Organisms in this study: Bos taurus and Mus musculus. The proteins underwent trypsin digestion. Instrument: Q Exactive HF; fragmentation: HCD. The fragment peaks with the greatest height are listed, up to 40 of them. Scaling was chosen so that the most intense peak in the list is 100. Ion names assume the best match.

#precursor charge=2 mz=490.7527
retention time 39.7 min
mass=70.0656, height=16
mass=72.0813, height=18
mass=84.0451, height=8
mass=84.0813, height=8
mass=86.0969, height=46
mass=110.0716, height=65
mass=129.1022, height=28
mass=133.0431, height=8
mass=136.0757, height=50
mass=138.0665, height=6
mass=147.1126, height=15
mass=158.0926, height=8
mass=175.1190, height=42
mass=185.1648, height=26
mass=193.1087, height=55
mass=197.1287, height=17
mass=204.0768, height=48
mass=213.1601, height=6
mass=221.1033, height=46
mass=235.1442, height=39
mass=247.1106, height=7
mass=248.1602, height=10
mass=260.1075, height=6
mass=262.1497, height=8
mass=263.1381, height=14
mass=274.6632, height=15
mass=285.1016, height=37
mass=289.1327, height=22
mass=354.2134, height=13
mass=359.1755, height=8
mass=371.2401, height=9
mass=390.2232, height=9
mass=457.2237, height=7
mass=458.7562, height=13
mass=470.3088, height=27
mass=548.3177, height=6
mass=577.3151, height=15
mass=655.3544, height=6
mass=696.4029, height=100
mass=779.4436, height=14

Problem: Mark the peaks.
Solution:
y1 +R: 175.1190
y3 +PV: 371.2401
y4 +V: 470.3088
y6 +PE: 696.4029
b2 +HM[Oxidation]: 285.1016
y1-NH3: 158.0926
y3-NH3: 354.2134
y7-CH4SO: 779.4436
b2-CH4SO: 221.1033
prec-CH4SO++: 458.7562
immonium P: 70.0656
immonium V: 72.0813
immonium E-H2O: 84.0451
immonium H: 110.0716

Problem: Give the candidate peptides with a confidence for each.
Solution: HM[Oxidation]PEVPVR (prob. 99%)

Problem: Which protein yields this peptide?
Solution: Retinal guanylyl cyclase 1 (GUCY2D, P55203, Bos taurus), residues 972 to 979 (not unique: other genes encoding it, 3).

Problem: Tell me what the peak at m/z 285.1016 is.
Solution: The peak at m/z 285.1016 is the ion b2, which here means the first 2 residues (HM), charge 1+.

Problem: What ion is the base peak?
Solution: The peak at m/z 696.4029 belongs to y6, i.e. the last 6 residues (PEVPVR), charge 1+.

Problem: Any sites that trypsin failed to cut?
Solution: It has none.